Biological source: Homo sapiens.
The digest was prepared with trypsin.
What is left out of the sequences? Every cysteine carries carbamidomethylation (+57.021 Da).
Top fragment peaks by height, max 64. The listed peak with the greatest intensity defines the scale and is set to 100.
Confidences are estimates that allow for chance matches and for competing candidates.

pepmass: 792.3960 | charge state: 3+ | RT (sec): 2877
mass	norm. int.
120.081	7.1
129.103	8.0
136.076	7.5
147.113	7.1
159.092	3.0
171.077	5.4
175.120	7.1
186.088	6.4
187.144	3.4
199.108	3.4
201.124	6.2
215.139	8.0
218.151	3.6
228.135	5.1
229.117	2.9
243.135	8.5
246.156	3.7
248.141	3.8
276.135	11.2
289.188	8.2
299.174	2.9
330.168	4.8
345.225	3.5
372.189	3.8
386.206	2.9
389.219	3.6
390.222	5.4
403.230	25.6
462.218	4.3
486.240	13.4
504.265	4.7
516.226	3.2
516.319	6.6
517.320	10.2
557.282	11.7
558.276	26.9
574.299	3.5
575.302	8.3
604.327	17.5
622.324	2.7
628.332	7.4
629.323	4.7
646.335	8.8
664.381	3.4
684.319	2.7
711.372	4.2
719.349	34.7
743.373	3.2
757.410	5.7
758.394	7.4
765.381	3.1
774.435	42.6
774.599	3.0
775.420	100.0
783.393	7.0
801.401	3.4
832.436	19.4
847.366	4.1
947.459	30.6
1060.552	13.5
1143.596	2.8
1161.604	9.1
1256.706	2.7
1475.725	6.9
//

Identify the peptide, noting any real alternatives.
IESSSPTVVEGQTLDLN[+0.9840]CVVAR
Reliability: high, 99%

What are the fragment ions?
719.349: y6, 947.459: y8, 832.436: y7, 604.327: y5, 1060.552: y9, 1161.604: y10, 243.135: b2, 215.139: a2, 175.120: y1, 783.393: b8-H2O, 1475.725: y13, 330.168: b3, 246.156: y2, 345.225: y3, 801.401: b8, 1143.596: y10-H2O, 684.319: b7-H2O

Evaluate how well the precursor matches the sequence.
Calc. m/z 792.3968, error -1.0 ppm.